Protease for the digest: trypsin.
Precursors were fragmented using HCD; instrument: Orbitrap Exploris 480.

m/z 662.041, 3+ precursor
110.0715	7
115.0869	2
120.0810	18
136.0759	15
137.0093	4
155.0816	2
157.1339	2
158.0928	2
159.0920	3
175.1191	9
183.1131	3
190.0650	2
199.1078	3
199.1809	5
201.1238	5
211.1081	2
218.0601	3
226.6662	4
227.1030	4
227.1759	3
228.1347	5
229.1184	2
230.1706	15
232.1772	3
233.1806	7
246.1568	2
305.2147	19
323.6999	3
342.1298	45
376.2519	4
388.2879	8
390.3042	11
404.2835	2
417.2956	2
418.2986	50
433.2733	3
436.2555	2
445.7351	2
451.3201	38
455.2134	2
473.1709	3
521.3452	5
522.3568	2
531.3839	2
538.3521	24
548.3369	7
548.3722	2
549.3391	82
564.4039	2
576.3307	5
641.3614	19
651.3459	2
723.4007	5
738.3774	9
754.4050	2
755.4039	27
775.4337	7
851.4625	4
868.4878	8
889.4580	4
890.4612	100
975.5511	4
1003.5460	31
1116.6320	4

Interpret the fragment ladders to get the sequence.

The neutral mass of the precursor (m/z 662.041, 3+) is 1983.101 Da.

y series from the C-terminal end, starting value H2O + H+ (19.018):
y1 451.3201: +432.3023 = K(+304.21)
y2 538.3521: +87.0320 = S
y3 641.3614: +103.0093 = C
y4 755.4039: +114.0425 = N
y5 868.4878: +113.0839 = L/I
Delta mass, final y ion to intact peptide (MH+): 1115.62 = a gap (residues unknown)

Start at 1.007 (a proton) and follow the b series from the N-terminus:
b1 418.2986: +417.2913 = L/I with the terminal +304.21
b2 549.3391: +131.0405 = M
b4 775.4337: +226.0946 = tentatively E + P, order unknown
b5 890.4612: +115.0275 = D
b6 1003.5460: +113.0848 = L/I
b7 1116.6320: +113.0860 = L/I

Partial sequence: [TMTpro]-LM<gap 226.0946>DLLLNCSK[TMTpro]. L is written for L/I.

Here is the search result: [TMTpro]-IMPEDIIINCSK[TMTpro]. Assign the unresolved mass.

The gap of 226.0946 is PE, calculated 226.095.
Calculated mass 1983.103 Da; observed 1983.101 Da.

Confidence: 99%
Fragment ions:
- internal NC-CO, 190.07
- internal PE-CO, 199.11
- internal II-CO, 199.18
- internal DI-CO, 201.12
- internal NC, 218.06
- internal PE, 227.10
- internal II, 227.18
- internal IN, 228.13
- internal DI, 229.12
- whole tag, 305.21
- internal PED, 342.13
- a1, 390.30
- b1, 418.30
- y1, 451.32
- internal PEDI, 455.21
- internal MPED, 473.17
- a2, 521.35
- y2, 538.35
- b2, 549.34
- y3, 641.36
- y4-NH3, 738.38
- y4, 755.40
- b4, 775.43
- y5-NH3, 851.46
- y5, 868.49
- b5, 890.46
- a6, 975.55
- b6, 1003.55
- b7, 1116.63